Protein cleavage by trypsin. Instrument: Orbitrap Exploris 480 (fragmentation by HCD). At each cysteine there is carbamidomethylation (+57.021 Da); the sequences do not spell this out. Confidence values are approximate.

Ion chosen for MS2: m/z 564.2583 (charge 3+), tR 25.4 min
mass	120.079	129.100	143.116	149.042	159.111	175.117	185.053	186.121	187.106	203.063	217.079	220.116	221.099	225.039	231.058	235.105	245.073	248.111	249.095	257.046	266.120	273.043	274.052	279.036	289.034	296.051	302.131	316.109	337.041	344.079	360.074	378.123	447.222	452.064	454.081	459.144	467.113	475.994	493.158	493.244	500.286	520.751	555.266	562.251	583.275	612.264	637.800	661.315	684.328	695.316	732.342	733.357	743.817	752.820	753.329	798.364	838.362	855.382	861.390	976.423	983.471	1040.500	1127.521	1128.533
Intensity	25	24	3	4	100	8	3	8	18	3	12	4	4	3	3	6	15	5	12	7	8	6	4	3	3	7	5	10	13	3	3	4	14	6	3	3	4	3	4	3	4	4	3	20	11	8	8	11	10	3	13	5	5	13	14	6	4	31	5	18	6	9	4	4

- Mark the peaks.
  immonium F at 120.079, a2 at 159.111, y1 at 175.117, internal GK at 186.121, b2 at 187.106, internal DD-28 at 203.063, y3^2 at 220.116, internal DD at 231.058, internal FS at 235.105, b3 at 302.131, internal DDF at 378.123, y10^2 at 520.751, y11-18^2 at 555.266, y5 at 583.275, y12^2 at 637.800, y6 at 684.328, y13^2 at 695.316, y14-18^2 at 743.817, y14^2 at 752.820, y7 at 798.364, y8-17 at 838.362, y8 at 855.382, y9 at 983.471, y10 at 1040.500, y11 at 1127.521, y11 isotope at 1128.533

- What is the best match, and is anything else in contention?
  SVDDFSGKGNTGSYTR (confidence 99%)

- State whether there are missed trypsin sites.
  Cleavage did not occur after K8; the total is 1.

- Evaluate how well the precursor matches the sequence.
  Taking 564.2604 as the calculated m/z, the error equals -3.8 ppm.

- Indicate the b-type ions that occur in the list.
  b2 and b3.

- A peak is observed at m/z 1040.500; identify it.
  m/z 1040.500: y10, the last 10 residues (GKGNTGSYTR), charge 1+.